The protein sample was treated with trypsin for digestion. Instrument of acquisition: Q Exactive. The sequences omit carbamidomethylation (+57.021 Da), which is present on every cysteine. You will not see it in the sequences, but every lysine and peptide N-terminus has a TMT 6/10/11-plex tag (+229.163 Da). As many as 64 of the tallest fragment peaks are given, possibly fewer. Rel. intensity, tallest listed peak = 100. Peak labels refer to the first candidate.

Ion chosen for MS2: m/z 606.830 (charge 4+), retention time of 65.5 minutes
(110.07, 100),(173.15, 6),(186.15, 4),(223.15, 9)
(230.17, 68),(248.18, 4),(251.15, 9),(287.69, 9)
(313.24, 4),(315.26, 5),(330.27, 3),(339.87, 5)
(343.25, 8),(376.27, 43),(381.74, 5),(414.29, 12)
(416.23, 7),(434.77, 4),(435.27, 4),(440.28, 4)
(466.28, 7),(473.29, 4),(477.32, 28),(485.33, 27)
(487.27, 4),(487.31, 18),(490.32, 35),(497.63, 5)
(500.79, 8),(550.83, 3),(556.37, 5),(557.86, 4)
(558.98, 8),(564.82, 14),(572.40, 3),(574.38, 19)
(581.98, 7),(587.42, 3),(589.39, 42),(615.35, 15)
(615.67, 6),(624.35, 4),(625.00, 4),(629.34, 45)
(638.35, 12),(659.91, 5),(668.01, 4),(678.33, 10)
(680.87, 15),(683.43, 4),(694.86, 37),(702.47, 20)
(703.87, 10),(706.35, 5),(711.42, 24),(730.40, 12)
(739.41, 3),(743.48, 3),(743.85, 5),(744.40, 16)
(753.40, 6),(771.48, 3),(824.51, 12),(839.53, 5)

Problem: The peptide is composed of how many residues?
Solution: Its length is 15 residues.

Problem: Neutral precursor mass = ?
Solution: A neutral mass of 2423.291 Da follows from (m/z − 1.00728) × 4.

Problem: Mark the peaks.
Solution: 110.07 [immonium H]; 223.15 [internal-HL-28]; 230.17 [tag ion]; 251.15 [internal-HL]; 376.27 [y1]; 416.23 [b2]; 466.28 [b5^2]; 473.29 [y2-17]; 487.27 [b3]; 490.32 [y2]; 500.79 [b6-98^2]; 564.82 [b7-98^2]; 589.39 [y3]; 629.34 [b8-98^2]; 678.33 [b8^2]; 694.86 [b9-98^2]; 702.47 [y4]; 743.85 [b9^2]; 744.40 [b10-98^2]; 839.53 [y5]

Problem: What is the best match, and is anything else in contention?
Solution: GEASKS(ph)QEMVHLVNK
Chance of being right: 0.85
Next best: GEAS(ph)KSQEMVHLVNK [0.10]

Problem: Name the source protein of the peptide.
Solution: CD44 antigen (CD44, P16070), residues 701 to 715.